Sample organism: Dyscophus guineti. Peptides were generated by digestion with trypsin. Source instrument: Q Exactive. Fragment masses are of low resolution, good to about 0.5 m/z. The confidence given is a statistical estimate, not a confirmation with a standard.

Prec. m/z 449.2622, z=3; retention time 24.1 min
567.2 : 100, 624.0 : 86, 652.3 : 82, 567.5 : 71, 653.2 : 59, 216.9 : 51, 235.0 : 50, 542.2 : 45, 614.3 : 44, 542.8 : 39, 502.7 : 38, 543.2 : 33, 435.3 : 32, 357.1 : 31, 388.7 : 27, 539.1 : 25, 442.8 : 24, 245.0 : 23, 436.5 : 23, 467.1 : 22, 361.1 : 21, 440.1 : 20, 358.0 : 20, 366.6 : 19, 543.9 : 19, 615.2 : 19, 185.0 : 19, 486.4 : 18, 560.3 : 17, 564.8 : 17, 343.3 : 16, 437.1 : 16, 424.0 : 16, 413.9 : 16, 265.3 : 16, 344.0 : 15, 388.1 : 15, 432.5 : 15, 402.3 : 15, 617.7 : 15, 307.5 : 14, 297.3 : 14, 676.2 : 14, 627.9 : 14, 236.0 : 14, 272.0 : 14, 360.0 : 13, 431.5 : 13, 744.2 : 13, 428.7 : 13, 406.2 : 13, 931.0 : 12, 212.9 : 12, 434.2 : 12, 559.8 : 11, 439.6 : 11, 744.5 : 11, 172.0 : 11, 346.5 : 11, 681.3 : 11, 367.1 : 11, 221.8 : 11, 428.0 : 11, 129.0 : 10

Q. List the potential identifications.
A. VYKIVEAGEPLK
Reliability: firm
Lower-ranked matches: n/a

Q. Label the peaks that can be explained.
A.
129.0: y1-H2O
235.0: a2
245.0: b2-H2O
307.5: y6++
357.1: y3
366.6: b6++
402.3: b7++
542.2: y10++
614.3: y6
615.2: y6 isotope
624.0: y11++

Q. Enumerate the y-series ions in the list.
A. y3, y6, y10 and y11.

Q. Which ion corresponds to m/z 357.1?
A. m/z 357.1 is y3: the last 3 residues (PLK), charge 1+.

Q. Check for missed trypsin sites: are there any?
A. Yes; the enzyme missed 1, after K3.